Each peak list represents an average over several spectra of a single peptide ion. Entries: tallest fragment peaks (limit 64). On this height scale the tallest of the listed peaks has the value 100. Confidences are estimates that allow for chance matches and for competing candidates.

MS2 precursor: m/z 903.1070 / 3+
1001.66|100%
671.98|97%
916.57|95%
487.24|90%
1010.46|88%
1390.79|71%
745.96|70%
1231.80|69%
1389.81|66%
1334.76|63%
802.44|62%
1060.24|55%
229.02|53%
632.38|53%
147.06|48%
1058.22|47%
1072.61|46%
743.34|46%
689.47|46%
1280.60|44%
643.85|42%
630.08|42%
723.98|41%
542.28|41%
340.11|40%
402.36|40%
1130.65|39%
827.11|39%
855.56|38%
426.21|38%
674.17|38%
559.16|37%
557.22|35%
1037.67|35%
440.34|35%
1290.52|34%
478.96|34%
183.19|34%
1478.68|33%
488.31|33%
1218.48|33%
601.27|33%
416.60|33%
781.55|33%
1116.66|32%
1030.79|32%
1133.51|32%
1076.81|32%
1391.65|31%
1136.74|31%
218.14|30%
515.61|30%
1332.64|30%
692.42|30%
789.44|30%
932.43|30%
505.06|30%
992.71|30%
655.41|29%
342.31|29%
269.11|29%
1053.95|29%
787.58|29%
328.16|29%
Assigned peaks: 147.06 y1, 218.14 y2, 632.38 y6, 802.44 y8, 916.57 y9, 1116.66 y11, 1231.80 y12, 1332.64 y13, 1389.81 y14, 1010.46 y20(2+), 505.06 b4, 689.47 b6, 787.58 b15-H2O(2+), 1390.79 y14 M+1
Hits:
- ENNFALPAVNC(mmts)VGTDSINAVLETAAK | fairly confident
Modifications: methylthio (MMTS) blocking on C11; Monoisotopic mass: 2706.2993 Da; Bonds covered: 11 of 25

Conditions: The specimen is from Escherichia coli. Tandem mass spectra were obtained by HCD. The fragment scans are low resolution (about ±0.5 m/z).